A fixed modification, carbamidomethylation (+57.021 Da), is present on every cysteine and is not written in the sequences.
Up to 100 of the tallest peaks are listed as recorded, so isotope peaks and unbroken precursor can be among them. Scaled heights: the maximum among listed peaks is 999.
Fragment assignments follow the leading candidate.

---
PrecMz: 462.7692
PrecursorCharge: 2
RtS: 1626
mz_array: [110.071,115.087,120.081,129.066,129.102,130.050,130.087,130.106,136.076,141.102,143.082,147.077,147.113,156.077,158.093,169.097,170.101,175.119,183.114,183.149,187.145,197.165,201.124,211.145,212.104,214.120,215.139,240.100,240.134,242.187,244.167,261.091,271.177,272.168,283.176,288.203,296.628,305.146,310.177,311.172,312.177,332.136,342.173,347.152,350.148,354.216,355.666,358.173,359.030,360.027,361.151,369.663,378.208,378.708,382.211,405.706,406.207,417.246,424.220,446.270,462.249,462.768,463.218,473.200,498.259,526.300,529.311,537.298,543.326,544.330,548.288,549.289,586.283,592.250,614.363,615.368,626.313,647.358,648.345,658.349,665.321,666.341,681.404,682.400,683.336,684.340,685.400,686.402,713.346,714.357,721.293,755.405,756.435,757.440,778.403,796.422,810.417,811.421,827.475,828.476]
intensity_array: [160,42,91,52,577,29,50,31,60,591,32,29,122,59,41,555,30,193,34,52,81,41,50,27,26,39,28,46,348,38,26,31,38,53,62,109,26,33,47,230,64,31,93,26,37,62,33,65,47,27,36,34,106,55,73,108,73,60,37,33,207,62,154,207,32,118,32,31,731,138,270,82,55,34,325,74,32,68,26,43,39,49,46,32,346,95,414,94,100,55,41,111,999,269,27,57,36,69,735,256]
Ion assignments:
175.12: y1
288.20: y2
446.27: y4
543.33: y5
272.17: y5(2+)
614.36: y6
685.40: y7
756.44: y8
827.48: y9
169.10: b2
240.13: b3
311.17: b4
382.21: b5
158.09: y1-NH3
271.18: y2-NH3
526.30: y5-NH3
141.10: a2
283.18: a4
354.22: a5
462.77: precursor(2+)
115.09: int(AA-CO)
143.08: int(AA)
187.15: int(TI-CO)
214.12: int(AAA)
215.14: int(TI)
170.10: b2 13C
312.18: b4 13C
544.33: y5 13C
615.37: y6 13C
686.40: y7 13C
757.44: y8 13C
828.48: y9 13C
Peptide: PAAAAPGTIR - near certain
PTMs: none | Calculated monoisotopic mass: 923.5189 Da | Error: +5.4 ppm | Intensity explained: 58% | Cleavages seen: 8 of 9 | Taxon: Danio rerio | Termini: one end was not made by the enzyme | Order not shown by the fragments: G7-T8

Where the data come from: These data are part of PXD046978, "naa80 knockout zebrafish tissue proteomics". Sample from Danio rerio. Recorded for this sample: material: gut; genotype: wild type. Proteins were digested with trypsin. Fragment spectra were generated by HCD and measured on Orbitrap Exploris 480.